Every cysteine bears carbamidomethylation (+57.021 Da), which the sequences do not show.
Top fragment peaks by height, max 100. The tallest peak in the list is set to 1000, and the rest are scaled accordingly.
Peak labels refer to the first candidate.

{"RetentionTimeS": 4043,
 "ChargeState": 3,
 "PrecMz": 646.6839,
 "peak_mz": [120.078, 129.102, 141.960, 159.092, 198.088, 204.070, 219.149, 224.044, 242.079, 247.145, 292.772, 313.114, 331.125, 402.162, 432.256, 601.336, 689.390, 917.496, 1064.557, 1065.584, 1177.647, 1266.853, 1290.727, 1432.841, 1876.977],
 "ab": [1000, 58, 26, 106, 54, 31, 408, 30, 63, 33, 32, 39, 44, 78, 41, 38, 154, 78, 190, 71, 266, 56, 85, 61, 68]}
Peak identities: {"120.078": "immonium F", "219.149": "a2", "1177.647": "y10", "1064.557": "y9", "689.390": "y6", "1290.727": "y11", "917.496": "y8", "1432.841": "y13", "331.125": "internal DGSA", "432.256": "y4", "247.145": "b2"}
Sequence: FVDGSAALLFLDKELGSR 0.90
Mods: none; Elemental formula: C88H140N22O27; Calculated mass: 1937.0258 Da; Intensity explained: 76%; Backbone bonds with an ion: 8 of 17; Protein match: Ferritin (TPE_0821, S5ZL64); Position in protein: 143-160

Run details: Experimental condition: organism: Treponema pedis; material: cell pellet. Protease for the digest: trypsin. The spectra were recorded on Q Exactive.